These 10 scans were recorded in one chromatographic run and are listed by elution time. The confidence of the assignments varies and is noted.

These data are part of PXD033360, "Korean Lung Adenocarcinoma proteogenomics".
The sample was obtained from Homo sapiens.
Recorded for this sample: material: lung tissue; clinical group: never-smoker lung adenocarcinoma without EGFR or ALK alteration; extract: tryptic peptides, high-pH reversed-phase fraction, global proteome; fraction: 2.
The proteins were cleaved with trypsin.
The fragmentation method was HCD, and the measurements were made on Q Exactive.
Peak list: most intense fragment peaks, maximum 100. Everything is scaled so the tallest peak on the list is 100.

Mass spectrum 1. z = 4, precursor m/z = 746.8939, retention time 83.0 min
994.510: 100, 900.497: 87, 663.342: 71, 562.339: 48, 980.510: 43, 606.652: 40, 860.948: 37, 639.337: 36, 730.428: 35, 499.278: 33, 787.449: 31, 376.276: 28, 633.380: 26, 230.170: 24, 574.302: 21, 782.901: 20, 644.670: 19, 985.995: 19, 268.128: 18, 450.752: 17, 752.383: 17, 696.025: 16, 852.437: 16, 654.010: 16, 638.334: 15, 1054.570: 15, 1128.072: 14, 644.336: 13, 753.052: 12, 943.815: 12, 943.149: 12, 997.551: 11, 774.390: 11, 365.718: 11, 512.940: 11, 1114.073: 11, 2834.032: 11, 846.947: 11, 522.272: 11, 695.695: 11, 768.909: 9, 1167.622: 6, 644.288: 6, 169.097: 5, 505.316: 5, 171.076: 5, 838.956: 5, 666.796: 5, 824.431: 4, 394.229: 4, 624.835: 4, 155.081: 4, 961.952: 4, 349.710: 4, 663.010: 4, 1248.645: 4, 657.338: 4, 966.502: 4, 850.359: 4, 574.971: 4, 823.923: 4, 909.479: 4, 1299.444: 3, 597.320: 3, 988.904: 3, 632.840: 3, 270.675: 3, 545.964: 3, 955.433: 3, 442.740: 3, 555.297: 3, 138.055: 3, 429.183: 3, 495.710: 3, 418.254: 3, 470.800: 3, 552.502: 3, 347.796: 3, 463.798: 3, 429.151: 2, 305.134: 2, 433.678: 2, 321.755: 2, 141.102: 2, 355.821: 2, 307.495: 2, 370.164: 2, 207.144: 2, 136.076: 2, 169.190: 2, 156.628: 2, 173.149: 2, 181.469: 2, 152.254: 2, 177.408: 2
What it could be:
1) [TMT6plex]-GPRGETGPAGRP[Oxidation]GEVGPP[Oxidation]GPP[Oxidation]GPAGEK[TMT6plex]: fair, 75%
Fragment annotation: int(PA-CO) at 141.102, int(GP) at 155.081, int(PA) at 169.097, int(P[Oxidation]G) at 171.076, cleaved tag at 230.170, int(GPP[Oxidation]) at 268.128, b3++ at 270.675, y5++ at 365.718, y1+ at 376.276, y6++ at 394.229, b7++ at 442.740, y7++ at 450.752, y8++ at 499.278, y2+ at 505.316, b14+++ at 522.272, b10++ at 555.297, y3+ at 562.339, b16+++ at 574.302, b17+++ at 606.652, b11-NH3++ at 624.835, y11++ at 632.840, y4+ at 633.380, b18+++ at 644.336, b18+++ M+1 at 644.670, b19+++ at 663.342, b20+++ at 695.695, b20+++ M+1 at 696.025, y5+ at 730.428, b22+++ at 752.383, b14-NH3++ at 774.390, b14++ at 782.901, y6+ at 787.449, b15-NH3++ at 823.923, b15-NH3++ M+1 at 824.431, b16-NH3++ at 852.437, b16++ at 860.948, y7+ at 900.497, b17++ at 909.479, b19-NH3++ at 985.995, b19++ at 994.510, y8+ at 997.551, y9+ at 1054.570, b22++ at 1128.072, y10+ at 1167.622

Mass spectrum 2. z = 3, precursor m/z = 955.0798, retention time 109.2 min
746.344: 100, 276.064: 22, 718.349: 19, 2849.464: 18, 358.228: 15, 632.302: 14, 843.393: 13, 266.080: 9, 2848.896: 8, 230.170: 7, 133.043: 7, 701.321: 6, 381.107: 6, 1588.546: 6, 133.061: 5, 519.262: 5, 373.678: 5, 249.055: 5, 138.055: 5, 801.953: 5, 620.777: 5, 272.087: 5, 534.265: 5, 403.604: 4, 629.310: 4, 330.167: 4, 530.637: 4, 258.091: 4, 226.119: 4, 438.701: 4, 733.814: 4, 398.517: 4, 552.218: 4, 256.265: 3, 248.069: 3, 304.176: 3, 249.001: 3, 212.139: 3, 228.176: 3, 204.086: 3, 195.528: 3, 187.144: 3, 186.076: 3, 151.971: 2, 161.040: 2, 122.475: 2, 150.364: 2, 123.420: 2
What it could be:
1) [TMT6plex]-QC[Carbamidomethyl]NNPPPQNGGSPC[Carbamidomethyl]SGPASETLDC[Carbamidomethyl]S as its M+3 isotope: good, 85%
PTMs: a TMT 6/10/11-plex tag on the N-terminus, carbamidomethylation on C2, carbamidomethylation on C14 and carbamidomethylation on C24
Monoisotopic mass: 2859.2061 Da
Bond coverage: 6 of 24
Stretches of unproven order: C2-N3, P6-L22, C24-S25
Fragment annotation: immonium C(cam) at 133.043, int(PQ) at 226.119, cleaved tag at 230.170, y2-H2O+ at 248.069, int(PC[Carbamidomethyl]) at 258.091, y2+ at 266.080, int(DC[Carbamidomethyl]) at 276.064, int(TLD) at 330.167, b1+ at 358.228, y3+ at 381.107, int(PPPQN) at 534.265, b3+ at 632.302, a4+ at 718.349, b4+ at 746.344, b5+ at 843.393

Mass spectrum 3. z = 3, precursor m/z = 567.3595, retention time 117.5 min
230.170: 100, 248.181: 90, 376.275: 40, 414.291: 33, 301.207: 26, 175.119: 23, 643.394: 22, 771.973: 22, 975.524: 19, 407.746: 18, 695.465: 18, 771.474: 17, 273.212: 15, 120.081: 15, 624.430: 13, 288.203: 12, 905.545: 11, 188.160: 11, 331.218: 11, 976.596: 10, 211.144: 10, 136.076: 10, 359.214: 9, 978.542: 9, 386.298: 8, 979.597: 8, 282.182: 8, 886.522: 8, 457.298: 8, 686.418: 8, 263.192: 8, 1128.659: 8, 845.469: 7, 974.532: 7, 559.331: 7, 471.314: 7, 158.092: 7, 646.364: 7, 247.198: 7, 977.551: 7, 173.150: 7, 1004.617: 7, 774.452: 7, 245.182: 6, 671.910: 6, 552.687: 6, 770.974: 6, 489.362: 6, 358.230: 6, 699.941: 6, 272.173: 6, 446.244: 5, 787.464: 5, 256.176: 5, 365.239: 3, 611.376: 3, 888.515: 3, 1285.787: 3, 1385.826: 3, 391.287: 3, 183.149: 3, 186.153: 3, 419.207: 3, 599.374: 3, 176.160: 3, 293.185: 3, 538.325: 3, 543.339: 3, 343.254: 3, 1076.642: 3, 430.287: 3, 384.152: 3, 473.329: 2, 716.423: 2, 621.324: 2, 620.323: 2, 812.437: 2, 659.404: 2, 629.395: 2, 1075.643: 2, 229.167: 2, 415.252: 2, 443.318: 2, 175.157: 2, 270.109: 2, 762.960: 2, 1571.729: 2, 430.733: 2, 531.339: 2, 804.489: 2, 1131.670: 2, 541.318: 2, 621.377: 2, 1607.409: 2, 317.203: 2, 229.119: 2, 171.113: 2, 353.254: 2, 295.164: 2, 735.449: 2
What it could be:
1) [TMT6plex]-ALPLAVTTGNRK[TMT6plex] as its M+1 isotope: firm, 99%
PTMs: a TMT 6/10/11-plex tag on the N-terminus and a TMT 6/10/11-plex tag on K12
Monoisotopic mass: 1698.0558 Da
Bond coverage: 7 of 11
Stretches of unproven order: P3-L4, T8-R11
Fragment annotation: cleaved tag at 230.170, a1+ at 273.212, int(PLA) at 282.182, b1+ at 301.207, y1+ at 376.275, a2+ at 386.298, b2+ at 414.291, y8++ at 538.325, b4+ at 624.430, y3-NH3+ at 629.395, y10++ at 643.394, y4-NH3+ at 686.418, b5+ at 695.465, y11++ at 699.941, y5-NH3+ at 787.464, y5+ at 804.489, y6-NH3+ at 888.515, y6+ at 905.545, y7+ at 1004.617, y8+ at 1075.643, y8+ M+1 at 1076.642, y10+ at 1285.787

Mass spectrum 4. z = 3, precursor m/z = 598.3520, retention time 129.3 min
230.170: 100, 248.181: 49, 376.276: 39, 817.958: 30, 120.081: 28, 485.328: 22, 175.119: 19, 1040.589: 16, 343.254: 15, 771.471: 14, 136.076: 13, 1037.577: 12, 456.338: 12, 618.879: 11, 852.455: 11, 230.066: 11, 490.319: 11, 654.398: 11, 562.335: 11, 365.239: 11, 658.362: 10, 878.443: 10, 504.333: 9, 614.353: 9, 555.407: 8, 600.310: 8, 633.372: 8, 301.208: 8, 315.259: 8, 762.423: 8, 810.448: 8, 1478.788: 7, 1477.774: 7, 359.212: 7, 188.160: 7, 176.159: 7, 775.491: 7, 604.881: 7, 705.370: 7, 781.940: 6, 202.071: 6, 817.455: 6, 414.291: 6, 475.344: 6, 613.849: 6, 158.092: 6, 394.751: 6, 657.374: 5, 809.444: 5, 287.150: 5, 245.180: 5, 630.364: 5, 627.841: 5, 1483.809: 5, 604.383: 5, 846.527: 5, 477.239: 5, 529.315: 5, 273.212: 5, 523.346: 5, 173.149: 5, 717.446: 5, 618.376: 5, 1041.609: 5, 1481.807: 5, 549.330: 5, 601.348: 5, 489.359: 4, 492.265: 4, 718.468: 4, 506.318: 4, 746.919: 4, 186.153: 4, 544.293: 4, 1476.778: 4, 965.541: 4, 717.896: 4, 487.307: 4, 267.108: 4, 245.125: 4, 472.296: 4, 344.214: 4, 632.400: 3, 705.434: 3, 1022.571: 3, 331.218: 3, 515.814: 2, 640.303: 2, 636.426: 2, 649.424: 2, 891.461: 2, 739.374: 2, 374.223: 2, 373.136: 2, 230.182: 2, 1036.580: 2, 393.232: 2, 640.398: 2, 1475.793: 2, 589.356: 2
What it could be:
1) [TMT6plex]-ALAFRLEEEQK[TMT6plex] as its M+1 isotope: firm, 99%
PTMs: a TMT 6/10/11-plex tag on the N-terminus and a TMT 6/10/11-plex tag on K11
Monoisotopic mass: 1791.0296 Da
Bond coverage: 10 of 10
Stretches of unproven order: none
Fragment annotation: immonium F at 120.081, cleaved tag at 230.170, a1+ at 273.212, b1+ at 301.208, y1+ at 376.276, b5++ at 394.751, b2+ at 414.291, b3+ at 485.328, y2-NH3+ at 487.307, y2+ at 504.333, b7++ at 515.814, b4+ at 632.400, y3+ at 633.372, y4+ at 762.423, b5-NH3+ at 771.471, y5+ at 891.461

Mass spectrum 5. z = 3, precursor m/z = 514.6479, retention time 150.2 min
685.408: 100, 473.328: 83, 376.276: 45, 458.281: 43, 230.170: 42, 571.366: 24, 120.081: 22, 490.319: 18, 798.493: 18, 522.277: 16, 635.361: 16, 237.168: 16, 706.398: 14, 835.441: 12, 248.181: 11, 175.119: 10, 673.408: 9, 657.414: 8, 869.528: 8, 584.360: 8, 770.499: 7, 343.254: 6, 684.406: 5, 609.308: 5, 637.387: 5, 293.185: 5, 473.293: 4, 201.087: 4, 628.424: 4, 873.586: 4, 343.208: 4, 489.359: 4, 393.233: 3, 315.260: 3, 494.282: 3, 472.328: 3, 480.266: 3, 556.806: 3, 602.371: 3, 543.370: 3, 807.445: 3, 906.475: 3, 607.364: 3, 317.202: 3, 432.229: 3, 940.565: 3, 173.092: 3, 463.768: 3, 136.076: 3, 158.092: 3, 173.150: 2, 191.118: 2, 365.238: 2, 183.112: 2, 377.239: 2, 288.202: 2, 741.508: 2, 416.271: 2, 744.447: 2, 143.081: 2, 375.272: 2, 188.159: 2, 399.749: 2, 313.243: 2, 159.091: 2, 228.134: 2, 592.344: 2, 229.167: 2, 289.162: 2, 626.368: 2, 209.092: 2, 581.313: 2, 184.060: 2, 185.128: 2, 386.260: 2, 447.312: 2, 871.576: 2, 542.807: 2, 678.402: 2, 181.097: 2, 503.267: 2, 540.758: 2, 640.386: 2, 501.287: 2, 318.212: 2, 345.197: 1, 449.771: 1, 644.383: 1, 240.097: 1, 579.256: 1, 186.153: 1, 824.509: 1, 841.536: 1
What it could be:
1) [TMT6plex]-LDINLAAEPK[TMT6plex]: firm, 99%
PTMs: a TMT 6/10/11-plex tag on the N-terminus and a TMT 6/10/11-plex tag on K10
Monoisotopic mass: 1540.9230 Da
Mass error: -0.8 ppm
Bond coverage: 9 of 9
Stretches of unproven order: none
Fragment annotation: int(AA) at 143.081, int(AE-CO) at 173.092, int(LA) at 185.128, int(AE) at 201.087, int(IN) at 228.134, cleaved tag at 230.170, y2++ at 237.168, a1+ at 315.260, b1+ at 343.254, y1+ at 376.276, b2+ at 458.281, y2+ at 473.328, a3+ at 543.370, b3+ at 571.366, y3-H2O+ at 584.360, y3+ at 602.371, a4+ at 657.414, y4+ at 673.408, b4+ at 685.408, y5+ at 744.447, a5+ at 770.499, b5+ at 798.493, a6+ at 841.536, b6+ at 869.528, b7+ at 940.565

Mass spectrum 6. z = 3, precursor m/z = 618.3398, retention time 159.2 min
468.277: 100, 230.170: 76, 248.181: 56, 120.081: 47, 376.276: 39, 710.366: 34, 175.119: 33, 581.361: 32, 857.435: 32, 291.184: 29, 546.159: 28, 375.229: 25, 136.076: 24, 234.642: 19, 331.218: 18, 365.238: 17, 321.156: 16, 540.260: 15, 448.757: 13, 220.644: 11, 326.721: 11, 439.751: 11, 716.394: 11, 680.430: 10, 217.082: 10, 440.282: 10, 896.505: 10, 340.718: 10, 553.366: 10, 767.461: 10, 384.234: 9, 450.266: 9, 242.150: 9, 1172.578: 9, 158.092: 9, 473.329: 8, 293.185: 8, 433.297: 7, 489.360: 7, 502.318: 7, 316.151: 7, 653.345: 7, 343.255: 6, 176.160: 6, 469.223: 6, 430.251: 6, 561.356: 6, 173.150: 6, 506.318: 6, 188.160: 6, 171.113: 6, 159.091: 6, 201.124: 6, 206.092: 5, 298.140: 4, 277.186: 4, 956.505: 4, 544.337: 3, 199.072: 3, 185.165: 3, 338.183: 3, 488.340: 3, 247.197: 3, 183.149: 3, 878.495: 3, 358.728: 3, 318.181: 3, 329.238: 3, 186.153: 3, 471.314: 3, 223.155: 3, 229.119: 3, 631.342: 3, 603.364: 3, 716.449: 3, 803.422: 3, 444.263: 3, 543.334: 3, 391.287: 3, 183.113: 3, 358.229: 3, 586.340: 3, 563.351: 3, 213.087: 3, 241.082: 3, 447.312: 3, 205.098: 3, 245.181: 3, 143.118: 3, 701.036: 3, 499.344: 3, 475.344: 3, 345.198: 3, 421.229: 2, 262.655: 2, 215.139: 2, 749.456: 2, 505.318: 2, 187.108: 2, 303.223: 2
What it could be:
1) [TMT6plex]-THLVSEVFGIAMYR as its M+1 isotope: firm, 99%
PTMs: a TMT 6/10/11-plex tag on the N-terminus
Monoisotopic mass: 1850.9916 Da
Bond coverage: 13 of 13
Stretches of unproven order: none
Fragment annotation: immonium F at 120.081, immonium Y at 136.076, int(GI-CO) at 143.118, y1-NH3+ at 158.092, int(GI) at 171.113, y1+ at 175.119, int(VS) at 187.108, int(SE-H2O) at 199.072, int(EV-CO) at 201.124, int(FG) at 205.098, int(SE) at 217.082, int(EV) at 229.119, cleaved tag at 230.170, b2++ at 234.642, int(GIA) at 242.150, b3++ at 291.184, int(VSE-H2O) at 298.140, a1+ at 303.223, int(VSE) at 316.151, int(FGI) at 318.181, y2-NH3+ at 321.156, b1+ at 331.218, y2+ at 338.183, b4++ at 340.718, b5-H2O++ at 375.229, b5++ at 384.234, b6-H2O++ at 439.751, a2+ at 440.282, b6++ at 448.757, b2-H2O+ at 450.266, b2+ at 468.277, y3+ at 469.223, y4+ at 540.260, a3+ at 553.366, b3-H2O+ at 563.351, b3+ at 581.361, y5+ at 653.345, b4+ at 680.430, y6+ at 710.366, b5-H2O+ at 749.456, b5+ at 767.461, y7+ at 857.435, b6-H2O+ at 878.495, b6+ at 896.505, y8+ at 956.505, y10+ at 1172.578

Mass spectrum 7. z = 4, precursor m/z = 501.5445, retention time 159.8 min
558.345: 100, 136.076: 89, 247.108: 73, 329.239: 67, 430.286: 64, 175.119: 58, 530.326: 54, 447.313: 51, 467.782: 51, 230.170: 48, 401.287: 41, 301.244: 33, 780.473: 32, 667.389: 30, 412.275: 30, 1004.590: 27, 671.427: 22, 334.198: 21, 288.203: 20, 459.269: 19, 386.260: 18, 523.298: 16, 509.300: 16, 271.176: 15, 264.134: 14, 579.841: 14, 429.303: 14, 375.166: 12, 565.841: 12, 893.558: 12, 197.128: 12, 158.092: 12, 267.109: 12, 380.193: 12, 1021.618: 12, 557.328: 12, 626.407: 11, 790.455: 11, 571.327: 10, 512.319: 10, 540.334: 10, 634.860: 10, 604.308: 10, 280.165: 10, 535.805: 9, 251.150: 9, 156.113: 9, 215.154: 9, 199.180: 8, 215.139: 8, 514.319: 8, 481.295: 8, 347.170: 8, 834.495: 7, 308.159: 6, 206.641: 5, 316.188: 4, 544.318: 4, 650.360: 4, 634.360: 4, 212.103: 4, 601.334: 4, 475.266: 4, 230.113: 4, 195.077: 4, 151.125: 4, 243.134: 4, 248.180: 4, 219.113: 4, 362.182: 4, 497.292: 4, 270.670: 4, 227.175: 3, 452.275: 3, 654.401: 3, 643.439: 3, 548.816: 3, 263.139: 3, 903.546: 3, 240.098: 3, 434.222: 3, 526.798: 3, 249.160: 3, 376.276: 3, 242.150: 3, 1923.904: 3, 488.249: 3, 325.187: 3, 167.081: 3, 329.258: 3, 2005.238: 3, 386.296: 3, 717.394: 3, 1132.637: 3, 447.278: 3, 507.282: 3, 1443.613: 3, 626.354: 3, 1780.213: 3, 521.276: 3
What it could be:
1) [TMT6plex]-VTQLYM[Oxidation]QLLHEIIR as its M+1 isotope: good, 90%
PTMs: a TMT 6/10/11-plex tag on the N-terminus and oxidation on M6
Monoisotopic mass: 2001.1284 Da
Bond coverage: 13 of 13
Stretches of unproven order: none
Fragment annotation: immonium Y at 136.076, y1-NH3+ at 158.092, y1+ at 175.119, int(LL-CO) at 199.180, int(TQ-H2O) at 212.103, int(EI-CO) at 215.139, int(LL) at 227.175, int(TQ) at 230.113, cleaved tag at 230.170, int(QL) at 242.150, int(EI) at 243.134, int(LH) at 251.150, int(HE) at 267.109, y2-NH3+ at 271.176, y2+ at 288.203, a1+ at 301.244, b1+ at 329.239, y5++ at 334.198, int(LHE-H2O) at 362.182, int(LHE) at 380.193, y3+ at 401.287, b2-H2O+ at 412.275, b2+ at 430.286, y7++ at 447.278, y4-H2O+ at 512.319, y4+ at 530.326, b3-H2O+ at 540.334, b3+ at 558.345, a4+ at 643.439, y5-NH3+ at 650.360, b4-NH3+ at 654.401, y5+ at 667.389, b4+ at 671.427, y6+ at 780.473, b5+ at 834.495, y7+ at 893.558, y8-NH3+ at 1004.590, y8+ at 1021.618

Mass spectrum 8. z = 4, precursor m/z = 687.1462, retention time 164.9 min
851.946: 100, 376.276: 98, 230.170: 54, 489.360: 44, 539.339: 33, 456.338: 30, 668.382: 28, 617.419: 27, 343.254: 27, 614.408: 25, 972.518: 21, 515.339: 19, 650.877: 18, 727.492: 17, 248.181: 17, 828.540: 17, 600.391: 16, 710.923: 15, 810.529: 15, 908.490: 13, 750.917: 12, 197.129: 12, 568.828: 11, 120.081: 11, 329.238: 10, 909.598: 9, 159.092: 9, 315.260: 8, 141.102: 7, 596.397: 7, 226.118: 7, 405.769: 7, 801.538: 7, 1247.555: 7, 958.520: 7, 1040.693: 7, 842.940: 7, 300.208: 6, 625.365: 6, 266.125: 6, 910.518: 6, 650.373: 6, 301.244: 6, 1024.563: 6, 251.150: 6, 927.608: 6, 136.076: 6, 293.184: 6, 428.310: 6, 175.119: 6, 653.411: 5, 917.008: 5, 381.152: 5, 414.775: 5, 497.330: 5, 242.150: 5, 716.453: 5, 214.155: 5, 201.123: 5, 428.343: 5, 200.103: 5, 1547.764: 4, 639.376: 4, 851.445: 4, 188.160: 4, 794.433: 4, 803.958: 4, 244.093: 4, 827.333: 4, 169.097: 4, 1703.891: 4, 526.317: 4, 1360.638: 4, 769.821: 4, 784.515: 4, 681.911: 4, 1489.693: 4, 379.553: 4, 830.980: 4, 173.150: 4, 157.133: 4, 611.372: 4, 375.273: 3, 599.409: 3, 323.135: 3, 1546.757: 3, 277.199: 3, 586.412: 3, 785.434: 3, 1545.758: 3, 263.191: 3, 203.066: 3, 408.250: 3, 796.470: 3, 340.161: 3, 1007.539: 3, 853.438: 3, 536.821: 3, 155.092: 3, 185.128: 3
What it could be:
1) [TMT6plex]-LLPYAERLDAESDLQLAQIK[TMT6plex] as its M+1 isotope: firm, 99%
PTMs: a TMT 6/10/11-plex tag on the N-terminus and a TMT 6/10/11-plex tag on K20
Monoisotopic mass: 2743.5526 Da
Bond coverage: 13 of 19
Stretches of unproven order: P3-Y4, A5-R7, L8-D9, A10-E11, L16-A17
Fragment annotation: immonium Y at 136.076, int(LA-CO) at 157.133, int(LA) at 185.128, int(AQ) at 200.103, int(SD) at 203.066, int(LQ-CO) at 214.155, cleaved tag at 230.170, int(LQ) at 242.150, a1+ at 315.260, b1+ at 343.254, y1+ at 376.276, a2+ at 428.343, b2+ at 456.338, y2+ at 489.360, b7++ at 536.821, y3-H2O+ at 599.409, y3-NH3+ at 600.391, y3+ at 617.419, b9++ at 650.877, b4+ at 716.453, b11++ at 750.917, y5-NH3+ at 784.515, b12-H2O++ at 785.434, b12++ at 794.433, y5+ at 801.538, b13-H2O++ at 842.940, b13++ at 851.946, b14++ at 908.490, b15++ at 972.518

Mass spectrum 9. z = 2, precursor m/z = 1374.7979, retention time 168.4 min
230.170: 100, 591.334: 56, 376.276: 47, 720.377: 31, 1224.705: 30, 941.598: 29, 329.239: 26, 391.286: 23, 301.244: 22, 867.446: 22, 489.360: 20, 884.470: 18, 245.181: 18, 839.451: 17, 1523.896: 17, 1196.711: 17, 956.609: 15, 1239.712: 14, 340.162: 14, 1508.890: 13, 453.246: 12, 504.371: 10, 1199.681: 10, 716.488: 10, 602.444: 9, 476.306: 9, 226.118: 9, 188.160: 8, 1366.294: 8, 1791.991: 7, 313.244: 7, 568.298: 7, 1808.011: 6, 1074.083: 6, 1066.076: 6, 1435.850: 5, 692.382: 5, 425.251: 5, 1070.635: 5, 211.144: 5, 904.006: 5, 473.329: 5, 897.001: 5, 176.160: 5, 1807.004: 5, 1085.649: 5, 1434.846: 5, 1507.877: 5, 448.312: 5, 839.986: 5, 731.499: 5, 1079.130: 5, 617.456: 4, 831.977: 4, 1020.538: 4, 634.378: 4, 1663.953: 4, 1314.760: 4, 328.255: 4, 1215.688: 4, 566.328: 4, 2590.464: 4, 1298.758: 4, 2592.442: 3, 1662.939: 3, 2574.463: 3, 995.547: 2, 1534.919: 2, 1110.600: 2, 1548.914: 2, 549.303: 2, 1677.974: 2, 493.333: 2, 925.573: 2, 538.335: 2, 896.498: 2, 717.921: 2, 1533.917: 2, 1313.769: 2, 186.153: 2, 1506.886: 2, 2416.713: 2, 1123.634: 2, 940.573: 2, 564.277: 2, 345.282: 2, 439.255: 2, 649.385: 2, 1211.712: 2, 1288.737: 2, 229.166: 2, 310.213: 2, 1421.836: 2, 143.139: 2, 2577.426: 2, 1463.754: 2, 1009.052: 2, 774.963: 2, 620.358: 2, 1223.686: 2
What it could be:
1) [TMT6plex]-VFDEFK[TMT6plex]PLVEEP[Oxidation]QNLIK[TMT6plex]: tentative, 55%
Fragment annotation: cleaved tag at 230.170, a1+ at 301.244, int(PLV) at 310.213, b1+ at 329.239, y1+ at 376.276, int(PLVE) at 439.255, a2+ at 448.312, b2+ at 476.306, y2+ at 489.360, int(PLVEE) at 568.298, b3+ at 591.334, y3+ at 602.444, int(EFK[TMT6plex]) at 634.378, a4+ at 692.382, y4+ at 716.488, b8++ at 717.921, b4+ at 720.377, b10++ at 831.977, a5+ at 839.451, b5+ at 867.446, b11++ at 896.498, y6-NH3+ at 940.573, y14-H2O++ at 1070.635, b14++ at 1074.083, a6+ at 1196.711, y8+ at 1215.688, b6+ at 1224.705, y9+ at 1314.760, prec-NH3++ at 1366.294, b8+ at 1434.846, b8+ M+1 at 1435.850, y11-H2O+ at 1506.886, y11-NH3+ at 1507.877, b9+ at 1533.917, b9+ M+1 at 1534.919, b10+ at 1662.939, b10+ M+1 at 1663.953, b11+ at 1791.991

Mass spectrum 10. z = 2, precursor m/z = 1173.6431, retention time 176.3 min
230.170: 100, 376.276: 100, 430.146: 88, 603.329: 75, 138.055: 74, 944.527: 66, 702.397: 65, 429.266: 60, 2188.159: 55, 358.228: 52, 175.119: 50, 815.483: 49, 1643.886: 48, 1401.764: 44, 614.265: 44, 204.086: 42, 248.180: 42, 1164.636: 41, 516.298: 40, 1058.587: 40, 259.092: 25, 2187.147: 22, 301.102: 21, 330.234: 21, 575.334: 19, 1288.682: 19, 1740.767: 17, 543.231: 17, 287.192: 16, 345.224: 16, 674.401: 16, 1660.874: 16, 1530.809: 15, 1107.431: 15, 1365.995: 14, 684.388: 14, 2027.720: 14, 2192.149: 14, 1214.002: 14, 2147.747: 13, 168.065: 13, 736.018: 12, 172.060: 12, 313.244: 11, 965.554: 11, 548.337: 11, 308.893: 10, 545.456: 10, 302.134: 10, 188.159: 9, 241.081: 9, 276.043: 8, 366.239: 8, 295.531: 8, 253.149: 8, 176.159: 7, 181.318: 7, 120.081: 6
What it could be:
1) [TMT6plex]-GAASSVLELTEAELVTAEAVR as its M+1 isotope: firm, 99%
PTMs: a TMT 6/10/11-plex tag on the N-terminus
Monoisotopic mass: 2344.2689 Da
Bond coverage: 12 of 20
Stretches of unproven order: T10-E11, A12-E18, A19-V20
Fragment annotation: y1+ at 175.119, cleaved tag at 230.170, b1+ at 287.192, int(TEA) at 302.134, a2+ at 330.234, y3+ at 345.224, b2+ at 358.228, b3+ at 429.266, b4+ at 516.298, a5+ at 575.334, b5+ at 603.329, a6+ at 674.401, b6-H2O+ at 684.388, b6+ at 702.397, b7+ at 815.483, b8+ at 944.527, y10+ at 1058.587, prec-NH3++ at 1164.636, y12+ at 1288.682, y13+ at 1401.764, y14+ at 1530.809, y15+ at 1643.886